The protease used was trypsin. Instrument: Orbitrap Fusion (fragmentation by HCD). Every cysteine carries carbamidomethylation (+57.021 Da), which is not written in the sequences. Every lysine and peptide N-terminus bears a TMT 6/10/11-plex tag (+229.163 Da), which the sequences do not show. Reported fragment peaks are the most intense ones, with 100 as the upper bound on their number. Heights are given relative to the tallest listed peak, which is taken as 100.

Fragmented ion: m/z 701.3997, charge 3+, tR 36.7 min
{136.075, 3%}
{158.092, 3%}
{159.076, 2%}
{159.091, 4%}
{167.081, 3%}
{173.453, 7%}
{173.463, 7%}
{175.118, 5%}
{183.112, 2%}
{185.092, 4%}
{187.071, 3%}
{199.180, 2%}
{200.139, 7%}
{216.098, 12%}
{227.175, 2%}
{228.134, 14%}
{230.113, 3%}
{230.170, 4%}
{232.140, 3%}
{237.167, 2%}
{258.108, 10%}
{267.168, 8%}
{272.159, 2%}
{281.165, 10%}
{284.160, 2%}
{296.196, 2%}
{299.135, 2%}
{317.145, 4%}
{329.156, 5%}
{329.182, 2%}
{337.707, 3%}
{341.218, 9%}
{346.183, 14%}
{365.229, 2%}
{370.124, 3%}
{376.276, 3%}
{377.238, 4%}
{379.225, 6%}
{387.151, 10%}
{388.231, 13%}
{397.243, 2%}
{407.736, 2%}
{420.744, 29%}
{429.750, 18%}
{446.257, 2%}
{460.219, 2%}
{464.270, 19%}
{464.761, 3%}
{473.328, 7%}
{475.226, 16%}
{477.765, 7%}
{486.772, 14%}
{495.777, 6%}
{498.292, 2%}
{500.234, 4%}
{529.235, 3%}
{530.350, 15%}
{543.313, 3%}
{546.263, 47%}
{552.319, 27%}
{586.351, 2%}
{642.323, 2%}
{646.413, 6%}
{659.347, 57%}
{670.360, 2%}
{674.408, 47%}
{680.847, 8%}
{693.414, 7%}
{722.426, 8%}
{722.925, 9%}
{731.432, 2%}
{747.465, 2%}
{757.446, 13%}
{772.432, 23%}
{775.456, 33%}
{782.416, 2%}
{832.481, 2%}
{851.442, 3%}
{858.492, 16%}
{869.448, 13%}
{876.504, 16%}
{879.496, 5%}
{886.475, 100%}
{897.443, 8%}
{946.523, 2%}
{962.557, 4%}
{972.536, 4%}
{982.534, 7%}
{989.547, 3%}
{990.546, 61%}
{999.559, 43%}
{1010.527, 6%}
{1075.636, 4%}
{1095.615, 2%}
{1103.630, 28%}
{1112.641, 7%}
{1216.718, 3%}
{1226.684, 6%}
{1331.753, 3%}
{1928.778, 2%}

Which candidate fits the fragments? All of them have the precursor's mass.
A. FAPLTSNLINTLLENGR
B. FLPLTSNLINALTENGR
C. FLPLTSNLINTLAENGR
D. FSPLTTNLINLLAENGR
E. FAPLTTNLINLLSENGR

D, sequence FSPLTTNLINLLAENGR. Matched fragment ions of the b and y series: 5 for A, 5 for B, 7 for C, 19 for D and 5 for E.

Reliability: secure
Marked peaks:
175.118	y1
232.140	y2
346.183	y3
475.226	y4
546.263	y5
659.347	y6
772.432	y7
886.475	y8
999.559	y9
1112.641	y10
1226.684	y11
377.238	b1
464.270	b2
674.408	b4
775.456	b5
876.504	b6
990.546	b7
1103.630	b8
1216.718	b9
158.092	y1-NH3
329.156	y3-NH3
529.235	y5-NH3
642.323	y6-NH3
869.448	y8-NH3
982.534	y9-NH3
1095.615	y10-NH3
446.257	b2-H2O
543.313	b3-H2O
757.446	b5-H2O
858.492	b6-H2O
972.536	b7-H2O
646.413	a4
747.465	a5
962.557	a7
1075.636	a8
167.081	internal SP-H2O
185.092	internal SP
199.180	internal LI-CO
200.139	internal NL-CO
216.098	internal TN
227.175	internal LI
228.134	internal NL
299.135	internal TTN-H2O
317.145	internal TTN
329.182	internal TNL
341.218	internal NLI
230.170	whole tag